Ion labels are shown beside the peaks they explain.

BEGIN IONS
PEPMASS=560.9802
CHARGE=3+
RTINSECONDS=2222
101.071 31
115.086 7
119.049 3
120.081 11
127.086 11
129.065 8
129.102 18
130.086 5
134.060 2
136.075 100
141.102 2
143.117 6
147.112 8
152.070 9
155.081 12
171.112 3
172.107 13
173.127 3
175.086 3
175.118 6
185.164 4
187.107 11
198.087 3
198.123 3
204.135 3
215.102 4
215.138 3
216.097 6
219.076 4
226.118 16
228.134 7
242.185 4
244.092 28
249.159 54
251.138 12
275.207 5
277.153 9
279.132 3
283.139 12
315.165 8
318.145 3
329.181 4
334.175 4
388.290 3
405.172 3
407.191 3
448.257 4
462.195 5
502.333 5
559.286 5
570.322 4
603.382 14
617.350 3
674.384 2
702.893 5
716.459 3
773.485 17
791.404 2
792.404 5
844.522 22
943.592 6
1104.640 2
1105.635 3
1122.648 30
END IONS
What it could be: unassigned
Observed mass: 1679.919 Da

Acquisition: Species in the dataset: Mycobacterium tuberculosis and Homo sapiens. The sample: extract: FASP tryptic digest. Digested with trypsin. Fragmentation by HCD; spectra measured on Q Exactive.